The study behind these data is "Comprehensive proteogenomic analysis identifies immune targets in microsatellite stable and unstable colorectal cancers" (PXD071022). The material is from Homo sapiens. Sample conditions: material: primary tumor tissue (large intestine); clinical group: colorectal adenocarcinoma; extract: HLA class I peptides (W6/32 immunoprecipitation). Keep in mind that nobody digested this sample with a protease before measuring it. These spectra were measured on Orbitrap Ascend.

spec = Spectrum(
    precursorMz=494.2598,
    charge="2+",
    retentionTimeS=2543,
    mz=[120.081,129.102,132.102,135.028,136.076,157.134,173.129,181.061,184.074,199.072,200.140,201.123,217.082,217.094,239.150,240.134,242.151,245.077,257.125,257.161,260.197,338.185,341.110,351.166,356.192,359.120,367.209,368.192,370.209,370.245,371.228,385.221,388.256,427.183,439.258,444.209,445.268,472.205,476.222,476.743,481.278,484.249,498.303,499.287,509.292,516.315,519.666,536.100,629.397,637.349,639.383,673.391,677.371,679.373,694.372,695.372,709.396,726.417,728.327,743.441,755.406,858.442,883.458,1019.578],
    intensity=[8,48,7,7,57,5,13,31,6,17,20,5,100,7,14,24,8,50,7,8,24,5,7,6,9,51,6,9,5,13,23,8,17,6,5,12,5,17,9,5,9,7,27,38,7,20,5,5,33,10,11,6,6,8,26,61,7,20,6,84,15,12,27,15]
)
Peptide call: DENIQQKL, probability 0.99
Elemental formula: C41H70N12O16 | Monoisotopic mass: 986.5033 Da | Precursor mass error: +1.8 ppm | Matched intensity: 52% | Cleavages seen: 6 of 7 | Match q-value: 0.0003 | Protein: Selenocysteine insertion sequence-binding protein 2-like (SECISBP2L, Q93073) | Protein positions: 406-413 | Protein's organism: Homo sapiens | Neutral mass: 986.505 Da | Order taken from the database: D1-E2
Matched peaks:
a2: 217.082
y6: 743.441
b3: 359.120
b2: 245.077
y4-NH3: 499.287
y5: 629.397
y4-H2O: 498.303
y2: 260.197
y3-NH3: 371.228
y6-NH3: 726.417
y4: 516.315
y3: 388.256
b4: 472.205
y3-H2O: 370.245
a4: 444.209
NIQ internal: 356.192
QK internal: 257.161
QQK internal: 385.221
IQ internal: 242.151
b3-H2O: 341.110
y1: 132.102
QQ internal: 257.125
NIQQ internal: 484.249
b6: 728.327
IQQ internal: 370.209